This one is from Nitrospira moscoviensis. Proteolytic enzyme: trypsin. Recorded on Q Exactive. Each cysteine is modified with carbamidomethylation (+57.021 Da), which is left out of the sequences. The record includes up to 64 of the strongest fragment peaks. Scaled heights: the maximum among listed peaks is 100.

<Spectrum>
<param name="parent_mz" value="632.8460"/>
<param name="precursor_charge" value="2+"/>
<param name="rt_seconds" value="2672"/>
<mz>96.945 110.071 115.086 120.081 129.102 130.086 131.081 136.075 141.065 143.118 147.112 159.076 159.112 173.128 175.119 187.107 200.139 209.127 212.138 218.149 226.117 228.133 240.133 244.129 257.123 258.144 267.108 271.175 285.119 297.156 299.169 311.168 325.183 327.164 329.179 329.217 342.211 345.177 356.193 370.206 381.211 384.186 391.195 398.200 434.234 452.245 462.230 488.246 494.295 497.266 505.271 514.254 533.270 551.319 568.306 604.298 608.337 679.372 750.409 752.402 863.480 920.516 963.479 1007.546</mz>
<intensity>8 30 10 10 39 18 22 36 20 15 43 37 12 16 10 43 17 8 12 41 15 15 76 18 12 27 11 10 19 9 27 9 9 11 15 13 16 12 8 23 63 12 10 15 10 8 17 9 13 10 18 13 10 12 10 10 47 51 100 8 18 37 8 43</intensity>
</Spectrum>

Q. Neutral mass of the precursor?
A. Computed: 1263.677 Da. Method: (m/z − 1.00728) × 2.

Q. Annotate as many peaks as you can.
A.
y1 +K: 147.112
y2 +A: 218.149
y3 +Y: 381.211
y4 +L: 494.295
y5 +G: 551.319
y6 +G: 608.337
y7 +A: 679.372
y8 +A: 750.409
y10 +GI: 920.516
y11 +S: 1007.546
b2 +GT: 159.076
b3 +V: 258.144
b4 +S: 345.177
y1-H2O: 129.102
y1-NH3: 130.086
y2-H2O: 200.139
y10-NH3^2: 452.245
b2-H2O: 141.065
b3-H2O: 240.133
b4-H2O: 327.164
b5-H2O: 384.186
b6-H2O: 497.266
b7-H2O: 568.306
a2: 131.081
internal-VS-CO: 159.112
internal-VS: 187.107
internal-VSG-H2O: 226.117
internal-GGL: 228.133
internal-VSG: 244.129
internal-AAGG: 257.123
internal-AGGL: 299.169
internal-SGIA: 329.179
internal-GGLY: 391.195
Y immonium: 136.075

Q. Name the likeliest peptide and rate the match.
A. GTVSGIAAGGLYAK (confidence 0.99)

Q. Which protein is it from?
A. PorV/PorQ family protein (NITMOv2_2288, A0A0K2GCV8), residues 107 to 120.

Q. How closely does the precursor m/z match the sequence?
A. Taking 632.8484 as the calculated m/z, the error equals -3.8 ppm.

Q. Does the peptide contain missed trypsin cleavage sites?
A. Zero.

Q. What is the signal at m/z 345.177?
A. m/z 345.177 represents b4, namely the first 4 residues (GTVS), charge 1+.